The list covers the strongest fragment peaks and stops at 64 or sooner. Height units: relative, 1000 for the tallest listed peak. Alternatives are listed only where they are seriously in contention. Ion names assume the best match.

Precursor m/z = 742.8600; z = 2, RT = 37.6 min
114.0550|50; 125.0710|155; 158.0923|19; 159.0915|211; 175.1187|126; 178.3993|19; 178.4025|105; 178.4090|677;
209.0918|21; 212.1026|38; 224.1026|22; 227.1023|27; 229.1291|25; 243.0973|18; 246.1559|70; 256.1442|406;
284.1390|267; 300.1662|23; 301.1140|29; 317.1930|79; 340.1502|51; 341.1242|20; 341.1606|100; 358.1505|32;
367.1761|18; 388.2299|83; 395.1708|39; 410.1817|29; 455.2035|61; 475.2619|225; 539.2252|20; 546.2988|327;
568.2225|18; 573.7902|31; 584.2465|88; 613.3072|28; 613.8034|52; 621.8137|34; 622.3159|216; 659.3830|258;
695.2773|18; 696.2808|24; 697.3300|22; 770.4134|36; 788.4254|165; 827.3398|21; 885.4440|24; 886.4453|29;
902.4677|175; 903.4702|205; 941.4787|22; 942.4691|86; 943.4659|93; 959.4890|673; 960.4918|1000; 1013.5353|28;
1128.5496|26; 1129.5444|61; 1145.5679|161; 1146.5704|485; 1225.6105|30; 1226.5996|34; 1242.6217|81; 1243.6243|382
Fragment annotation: y1 +R 175.1187, y2 +A 246.1559, y3 +A 317.1930, y4 +A 388.2299, y5 +S 475.2619, y6 +A 546.2988, y7 +L 659.3830, y8 +E 788.4254, y9 +N 902.4677, y10 +G 959.4890, y11 +W 1145.5679, y12 +P 1242.6217, y12++ 621.8137, b1 +[+42.0106]-A 114.0550, b2 +E 243.0973, b3 +P 340.1502, y1-NH3 158.0923, y2-NH3 229.1291, y3-NH3 300.1662, y8-H2O 770.4134, y9-NH3 885.4440, y10-H2O 941.4787, y10-NH3 942.4691, y11-NH3 1128.5496, y12-NH3++ 613.3072, int. GNE 301.1140, int. PWG 341.1606, int. WGN 358.1505, int. PWGN 455.2035, int. PWGNE 584.2465, int. PWGNEL 697.3300, immonium W 159.0915, y10-NH3 isotope 943.4659
Peptide: [+42.0106]-AEPWGNELASAAAR
Estimated confidence: 99%
Next best: n/a
Modified residues: acetylation on the N-terminus
Calculated monoisotopic mass: 1483.7056 Da
Share of listed intensity explained: 44%
Cleavages seen: 13 of 13
Residues the ladder does not order: none

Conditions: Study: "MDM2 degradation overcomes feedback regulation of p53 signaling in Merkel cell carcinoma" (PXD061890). Source species: Homo sapiens. Protease: trypsin. Precursors were fragmented using HCD; instrument: Orbitrap Fusion Lumos.